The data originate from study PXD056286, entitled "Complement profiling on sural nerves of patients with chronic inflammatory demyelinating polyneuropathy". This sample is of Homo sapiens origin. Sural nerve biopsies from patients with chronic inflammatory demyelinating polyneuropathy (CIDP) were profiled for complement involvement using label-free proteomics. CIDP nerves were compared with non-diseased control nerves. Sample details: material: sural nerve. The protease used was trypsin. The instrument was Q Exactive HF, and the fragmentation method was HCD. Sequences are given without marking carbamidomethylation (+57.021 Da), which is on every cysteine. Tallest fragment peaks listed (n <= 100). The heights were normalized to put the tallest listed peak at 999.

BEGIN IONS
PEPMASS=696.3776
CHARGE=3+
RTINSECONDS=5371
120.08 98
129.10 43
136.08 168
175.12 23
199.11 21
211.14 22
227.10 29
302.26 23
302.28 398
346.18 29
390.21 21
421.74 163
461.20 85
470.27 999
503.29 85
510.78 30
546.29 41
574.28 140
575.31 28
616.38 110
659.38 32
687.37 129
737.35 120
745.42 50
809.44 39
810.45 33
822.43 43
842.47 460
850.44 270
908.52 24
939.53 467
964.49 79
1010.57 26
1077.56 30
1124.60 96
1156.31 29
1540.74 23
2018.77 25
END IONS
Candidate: IPFTDIYIGGAPPEILQSR, almost certain
Mods: none; Molecular formula: C97H151N23O28; Theoretical neutral mass: 2086.1099 Da; Precursor error: +0.5 ppm; Intensity explained: 82%; Residues whose order the peaks leave open: I1-P2, F3-D5, Q17-S18
Annotation:
120.08: imm. F
136.08: imm. Y
175.12: y1
199.11: int PE-CO
211.14: b2
227.10: int PE
390.21: y3
421.74: y7++
461.20: int PFTD
470.27: y8++
503.29: y4
546.29: a5
574.28: b5
616.38: y5
687.37: b6
737.35: int PFTDIY
745.42: y6
822.43: a7
842.47: y7
850.44: b7
939.53: y8
1010.57: y9
1077.56: b10
1124.60: y11